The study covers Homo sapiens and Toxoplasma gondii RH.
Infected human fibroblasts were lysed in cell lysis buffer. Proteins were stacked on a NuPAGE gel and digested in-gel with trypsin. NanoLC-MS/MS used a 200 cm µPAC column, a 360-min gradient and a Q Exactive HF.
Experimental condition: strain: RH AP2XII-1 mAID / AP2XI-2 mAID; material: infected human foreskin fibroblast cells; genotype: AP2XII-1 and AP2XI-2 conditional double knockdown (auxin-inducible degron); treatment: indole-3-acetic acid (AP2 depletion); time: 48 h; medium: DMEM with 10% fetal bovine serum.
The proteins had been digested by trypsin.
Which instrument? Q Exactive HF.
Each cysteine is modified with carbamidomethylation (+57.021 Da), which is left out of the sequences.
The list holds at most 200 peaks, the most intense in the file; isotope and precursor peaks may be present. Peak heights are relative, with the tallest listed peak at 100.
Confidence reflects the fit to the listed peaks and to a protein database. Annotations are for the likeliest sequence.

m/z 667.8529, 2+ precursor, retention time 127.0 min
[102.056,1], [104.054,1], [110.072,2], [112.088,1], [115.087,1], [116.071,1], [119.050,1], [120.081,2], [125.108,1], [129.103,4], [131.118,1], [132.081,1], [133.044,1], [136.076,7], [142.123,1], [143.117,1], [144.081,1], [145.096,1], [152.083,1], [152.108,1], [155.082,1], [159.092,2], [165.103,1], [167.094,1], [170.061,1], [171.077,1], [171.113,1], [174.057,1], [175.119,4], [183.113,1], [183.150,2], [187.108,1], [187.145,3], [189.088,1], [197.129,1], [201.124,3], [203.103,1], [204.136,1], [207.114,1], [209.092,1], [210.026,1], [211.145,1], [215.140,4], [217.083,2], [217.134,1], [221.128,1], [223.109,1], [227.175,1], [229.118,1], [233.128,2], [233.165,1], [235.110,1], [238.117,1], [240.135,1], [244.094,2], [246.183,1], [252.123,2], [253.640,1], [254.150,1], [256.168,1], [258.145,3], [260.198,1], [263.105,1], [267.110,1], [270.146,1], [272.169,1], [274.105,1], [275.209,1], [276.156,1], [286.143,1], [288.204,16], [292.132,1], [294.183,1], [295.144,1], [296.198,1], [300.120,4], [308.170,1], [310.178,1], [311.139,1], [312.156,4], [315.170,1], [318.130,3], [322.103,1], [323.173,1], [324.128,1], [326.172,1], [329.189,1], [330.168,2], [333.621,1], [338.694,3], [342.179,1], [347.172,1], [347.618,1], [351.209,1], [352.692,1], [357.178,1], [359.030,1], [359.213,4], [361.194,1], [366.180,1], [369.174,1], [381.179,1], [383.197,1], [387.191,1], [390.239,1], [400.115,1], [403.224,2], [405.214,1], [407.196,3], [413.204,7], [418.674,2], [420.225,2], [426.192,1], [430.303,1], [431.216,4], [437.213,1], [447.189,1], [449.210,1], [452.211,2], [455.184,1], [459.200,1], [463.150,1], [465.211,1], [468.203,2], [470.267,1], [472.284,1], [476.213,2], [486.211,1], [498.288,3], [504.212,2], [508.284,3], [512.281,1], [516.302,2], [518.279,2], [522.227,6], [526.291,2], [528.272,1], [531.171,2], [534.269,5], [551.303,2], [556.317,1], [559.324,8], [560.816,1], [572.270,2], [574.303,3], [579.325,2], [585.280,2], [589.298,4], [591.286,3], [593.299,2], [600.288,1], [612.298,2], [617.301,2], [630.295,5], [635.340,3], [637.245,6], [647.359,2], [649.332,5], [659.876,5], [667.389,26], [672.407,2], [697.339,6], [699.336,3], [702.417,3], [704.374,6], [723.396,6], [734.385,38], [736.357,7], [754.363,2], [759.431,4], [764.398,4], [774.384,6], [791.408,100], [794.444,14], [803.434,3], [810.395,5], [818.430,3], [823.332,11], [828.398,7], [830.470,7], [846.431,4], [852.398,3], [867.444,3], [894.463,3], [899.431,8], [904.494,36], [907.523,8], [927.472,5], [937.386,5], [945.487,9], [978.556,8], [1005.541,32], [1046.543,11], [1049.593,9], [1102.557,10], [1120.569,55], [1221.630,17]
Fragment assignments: 175.119: y1, 288.204: y2, 734.385: y6, 791.408: y7, 904.494: y8, 1005.541: y9, 1120.569: y10, 215.140: b2, 330.168: b3, 431.216: b4, 774.384: y7-NH3, 1102.557: y10-H2O, 197.129: b2-H2O, 312.156: b3-H2O, 413.204: b4-H2O, 526.291: b5-H2O, 187.145: a2, 143.117: int(LG-CO), 155.082: int(GP), 171.113: int(LG), 189.088: int(TD-CO), 201.124: int(DI-CO), 207.114: int(SF-CO), 217.083: int(TD), 229.118: int(DI), 235.110: int(SF), 263.105: int(FD), 300.120: int(TDT-H2O), 318.130: int(TDT), 387.191: int(DTLG), 447.189: int(PSFD), 112.088: imm R-NH3, 120.081: imm F
Possible sequences:
1. LTDTLGPSFDIR (confidence 0.99)
Mods: none
Formula: C59H95N15O20
Intensity explained: 46%
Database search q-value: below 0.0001
Protein's organism: Toxoplasma gondii
Observed mass: 1333.691 Da
Order taken from the database: L1-T2, P7-D10